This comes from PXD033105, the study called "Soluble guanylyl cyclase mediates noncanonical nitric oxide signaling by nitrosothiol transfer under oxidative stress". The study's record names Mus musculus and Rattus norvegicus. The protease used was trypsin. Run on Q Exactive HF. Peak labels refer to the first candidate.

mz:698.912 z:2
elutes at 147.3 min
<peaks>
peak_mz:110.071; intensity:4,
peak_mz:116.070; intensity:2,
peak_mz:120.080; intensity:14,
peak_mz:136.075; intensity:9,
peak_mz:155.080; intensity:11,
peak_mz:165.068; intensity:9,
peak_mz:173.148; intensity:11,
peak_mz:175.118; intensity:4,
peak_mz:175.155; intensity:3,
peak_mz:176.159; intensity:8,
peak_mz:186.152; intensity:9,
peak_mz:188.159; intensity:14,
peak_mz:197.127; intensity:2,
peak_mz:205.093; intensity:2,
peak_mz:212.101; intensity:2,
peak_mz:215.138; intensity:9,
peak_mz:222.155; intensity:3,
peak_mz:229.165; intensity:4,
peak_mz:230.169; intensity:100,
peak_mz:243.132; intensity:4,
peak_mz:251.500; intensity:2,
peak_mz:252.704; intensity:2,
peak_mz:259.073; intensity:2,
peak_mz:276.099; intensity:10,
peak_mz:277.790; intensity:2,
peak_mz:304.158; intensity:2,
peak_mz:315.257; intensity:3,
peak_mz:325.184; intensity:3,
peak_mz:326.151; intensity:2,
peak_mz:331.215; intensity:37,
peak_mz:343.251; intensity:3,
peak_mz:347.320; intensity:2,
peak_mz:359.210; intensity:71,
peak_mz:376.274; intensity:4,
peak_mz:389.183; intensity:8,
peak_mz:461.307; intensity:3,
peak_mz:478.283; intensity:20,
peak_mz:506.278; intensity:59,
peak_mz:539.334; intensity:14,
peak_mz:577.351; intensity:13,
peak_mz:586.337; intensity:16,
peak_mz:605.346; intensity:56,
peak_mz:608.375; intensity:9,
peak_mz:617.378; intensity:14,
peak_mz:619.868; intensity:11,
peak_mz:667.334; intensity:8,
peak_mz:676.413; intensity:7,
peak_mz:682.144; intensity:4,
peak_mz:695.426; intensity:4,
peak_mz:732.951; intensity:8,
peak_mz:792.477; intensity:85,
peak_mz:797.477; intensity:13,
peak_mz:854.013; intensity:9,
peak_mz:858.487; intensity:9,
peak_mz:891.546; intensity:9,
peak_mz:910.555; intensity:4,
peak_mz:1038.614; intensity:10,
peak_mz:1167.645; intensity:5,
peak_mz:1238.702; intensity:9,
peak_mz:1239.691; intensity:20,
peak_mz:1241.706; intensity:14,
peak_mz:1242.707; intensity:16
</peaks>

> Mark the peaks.
539.334 y2 +K[TMT6plex]Y, 695.426 y4 +GV, 792.477 y5 +P, 891.546 y6 +V, 1038.614 y7 +F, 359.210 b1 +[TMT6plex]-E, 506.278 b2 +F, 605.346 b3 +V, 858.487 b6 +PGV, 608.375 b7^2 +K[TMT6plex], 331.215 a1, 478.283 a2, 577.351 a3, 155.080 internal-PG, 197.127 internal-VP, 120.080 imm F, 136.075 imm Y, 230.169 cleaved tag

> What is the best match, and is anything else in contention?
[TMT6plex]-EFVPGVK[TMT6plex]Y
Estimated probability: 0.99

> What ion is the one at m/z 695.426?
The peak at m/z 695.426 is assigned to y4, which represents the last 4 residues (GVKY), charge 1+.